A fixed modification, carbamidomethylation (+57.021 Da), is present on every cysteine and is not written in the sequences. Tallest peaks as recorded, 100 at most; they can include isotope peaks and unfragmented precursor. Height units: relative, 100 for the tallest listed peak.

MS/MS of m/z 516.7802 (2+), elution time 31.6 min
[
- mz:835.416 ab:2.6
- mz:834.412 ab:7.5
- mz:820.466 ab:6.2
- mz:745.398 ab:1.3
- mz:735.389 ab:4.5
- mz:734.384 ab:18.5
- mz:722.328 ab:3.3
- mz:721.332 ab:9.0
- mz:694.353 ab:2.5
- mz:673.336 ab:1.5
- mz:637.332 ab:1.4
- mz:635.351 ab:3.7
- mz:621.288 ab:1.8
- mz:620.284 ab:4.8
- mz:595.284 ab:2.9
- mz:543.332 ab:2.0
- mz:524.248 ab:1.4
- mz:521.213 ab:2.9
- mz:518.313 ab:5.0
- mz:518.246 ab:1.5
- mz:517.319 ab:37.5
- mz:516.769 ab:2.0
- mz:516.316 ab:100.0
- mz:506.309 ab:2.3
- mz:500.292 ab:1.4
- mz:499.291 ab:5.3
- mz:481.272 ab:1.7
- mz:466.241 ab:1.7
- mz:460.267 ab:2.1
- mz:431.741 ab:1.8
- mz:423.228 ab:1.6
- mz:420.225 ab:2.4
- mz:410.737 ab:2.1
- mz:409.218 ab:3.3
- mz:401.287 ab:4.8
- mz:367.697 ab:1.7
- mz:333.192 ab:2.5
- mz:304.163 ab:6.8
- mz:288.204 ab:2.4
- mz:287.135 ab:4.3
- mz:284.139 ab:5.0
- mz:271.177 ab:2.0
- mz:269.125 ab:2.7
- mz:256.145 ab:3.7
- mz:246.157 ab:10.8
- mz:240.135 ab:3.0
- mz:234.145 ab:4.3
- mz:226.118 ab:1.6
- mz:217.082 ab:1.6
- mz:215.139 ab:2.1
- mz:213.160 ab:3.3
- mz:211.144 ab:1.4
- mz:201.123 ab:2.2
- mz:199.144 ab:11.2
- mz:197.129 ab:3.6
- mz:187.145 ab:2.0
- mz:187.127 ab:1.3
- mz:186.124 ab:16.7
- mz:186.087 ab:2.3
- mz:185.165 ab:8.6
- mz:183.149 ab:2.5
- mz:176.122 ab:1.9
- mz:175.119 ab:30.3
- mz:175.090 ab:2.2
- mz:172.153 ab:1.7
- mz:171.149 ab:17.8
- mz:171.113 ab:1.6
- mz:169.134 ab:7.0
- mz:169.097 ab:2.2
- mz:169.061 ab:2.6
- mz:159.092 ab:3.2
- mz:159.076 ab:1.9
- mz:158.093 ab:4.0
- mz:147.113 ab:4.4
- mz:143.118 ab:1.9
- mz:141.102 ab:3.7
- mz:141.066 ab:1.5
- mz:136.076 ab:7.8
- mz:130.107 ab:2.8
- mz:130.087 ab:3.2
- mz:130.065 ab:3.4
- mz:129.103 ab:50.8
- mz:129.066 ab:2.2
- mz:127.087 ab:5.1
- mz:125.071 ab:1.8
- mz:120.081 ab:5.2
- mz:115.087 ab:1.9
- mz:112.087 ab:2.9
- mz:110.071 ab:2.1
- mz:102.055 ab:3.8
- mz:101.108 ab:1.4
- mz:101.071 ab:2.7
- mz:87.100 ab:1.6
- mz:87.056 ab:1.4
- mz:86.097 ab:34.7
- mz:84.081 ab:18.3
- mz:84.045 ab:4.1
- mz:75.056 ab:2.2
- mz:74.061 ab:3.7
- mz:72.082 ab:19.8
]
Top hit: VVITVCDAR
How sure: 99%
PTMs: only the fixed ones | Intensity explained: 27% | Precursor neutral mass: 1031.546 Da
Fragment annotation: 72.08 imm. V; 74.06 imm. T; 86.10 imm. L/I; 87.10 imm. L/I isotope; 112.09 imm. R-NH3; 158.09 y1-NH3; 171.15 a2; 172.15 a2 isotope; 175.12 y1; 176.12 y1 isotope; 199.14 b2; 246.16 y2; 521.21 y4; 620.28 y5; 621.29 y5 isotope; 721.33 y6; 834.41 y7; 835.42 y7 isotope

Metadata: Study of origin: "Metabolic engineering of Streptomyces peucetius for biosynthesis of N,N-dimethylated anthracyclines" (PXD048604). Organism(s): Streptomyces peucetius subsp. caesius. Protease for the digest: trypsin. MS2 spectra: HCD, acquired on Q Exactive HF.